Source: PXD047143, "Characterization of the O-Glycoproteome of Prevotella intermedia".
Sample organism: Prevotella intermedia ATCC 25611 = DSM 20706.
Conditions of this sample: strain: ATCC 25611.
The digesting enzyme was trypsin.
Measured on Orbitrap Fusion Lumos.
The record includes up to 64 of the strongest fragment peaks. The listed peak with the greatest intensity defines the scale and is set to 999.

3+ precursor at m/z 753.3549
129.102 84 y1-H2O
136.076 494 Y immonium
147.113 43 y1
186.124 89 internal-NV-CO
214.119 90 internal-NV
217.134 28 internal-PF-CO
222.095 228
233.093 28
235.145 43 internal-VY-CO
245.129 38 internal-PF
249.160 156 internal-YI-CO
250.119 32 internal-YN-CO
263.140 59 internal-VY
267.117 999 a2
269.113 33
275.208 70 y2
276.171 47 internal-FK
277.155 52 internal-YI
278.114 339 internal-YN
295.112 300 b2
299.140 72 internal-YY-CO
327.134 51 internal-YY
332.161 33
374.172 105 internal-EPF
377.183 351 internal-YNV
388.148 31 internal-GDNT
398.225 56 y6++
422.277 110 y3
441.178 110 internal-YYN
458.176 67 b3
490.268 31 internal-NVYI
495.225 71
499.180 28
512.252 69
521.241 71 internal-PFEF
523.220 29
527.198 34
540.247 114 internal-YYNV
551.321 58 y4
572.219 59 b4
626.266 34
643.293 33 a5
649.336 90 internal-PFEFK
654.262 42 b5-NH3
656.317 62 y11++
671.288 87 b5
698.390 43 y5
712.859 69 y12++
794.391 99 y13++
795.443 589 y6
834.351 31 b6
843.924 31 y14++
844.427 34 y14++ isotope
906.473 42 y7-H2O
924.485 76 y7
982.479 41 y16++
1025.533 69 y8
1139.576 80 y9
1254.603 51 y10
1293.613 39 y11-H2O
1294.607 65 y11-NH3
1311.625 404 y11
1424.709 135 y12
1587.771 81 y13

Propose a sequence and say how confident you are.
MYYNVYIGDNTEPFEFKK, probability 99%

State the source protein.
Lipocalin-like domain-containing protein (CUB97_07310, A0A2M8MA30), residues 387 to 404 (shared; other genes: 12).

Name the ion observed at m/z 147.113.
m/z 147.113 is y1: the last residue (K), charge 1+.